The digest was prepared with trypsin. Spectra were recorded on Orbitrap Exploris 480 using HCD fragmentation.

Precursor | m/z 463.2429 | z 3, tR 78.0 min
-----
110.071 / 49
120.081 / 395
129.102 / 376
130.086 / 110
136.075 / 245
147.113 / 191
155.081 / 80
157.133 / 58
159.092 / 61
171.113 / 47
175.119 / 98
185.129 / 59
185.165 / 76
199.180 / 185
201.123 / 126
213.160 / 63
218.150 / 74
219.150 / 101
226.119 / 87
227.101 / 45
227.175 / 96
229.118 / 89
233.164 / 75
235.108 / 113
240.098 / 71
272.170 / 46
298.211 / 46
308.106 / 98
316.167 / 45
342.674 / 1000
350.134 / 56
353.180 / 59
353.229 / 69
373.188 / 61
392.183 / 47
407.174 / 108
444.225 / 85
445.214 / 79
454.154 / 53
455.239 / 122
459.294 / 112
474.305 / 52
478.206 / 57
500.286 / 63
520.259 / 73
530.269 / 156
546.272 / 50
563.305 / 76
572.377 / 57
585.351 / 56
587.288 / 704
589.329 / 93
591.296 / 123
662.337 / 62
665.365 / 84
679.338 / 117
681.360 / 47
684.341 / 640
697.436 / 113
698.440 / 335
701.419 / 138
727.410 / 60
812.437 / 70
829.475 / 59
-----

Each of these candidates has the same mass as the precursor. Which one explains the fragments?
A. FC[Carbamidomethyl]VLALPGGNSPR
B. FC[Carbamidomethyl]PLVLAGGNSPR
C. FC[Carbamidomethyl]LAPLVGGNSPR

The answer is FC[Carbamidomethyl]VLALPGGNSPR, option A. Matched b and y ions by option: 10 for A, 5 for B and 5 for C.

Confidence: 0.99
Peak assignments: 342.674: y7++; 587.288: y6; 684.341: y7; 120.081: imm(F); 530.269: y5; 591.296: b5; 455.239: y4-H2O; 407.174: b3; 308.106: b2; 175.119: y1; 444.225: C[Carbamidomethyl]VLA internal; 155.081: PG internal; 185.165: VL-CO internal; 520.259: b4; 213.160: VL internal; 373.188: C[Carbamidomethyl]VL internal; 185.129: LA internal; 157.133: LA-CO internal; 272.170: y2; 298.211: LAL internal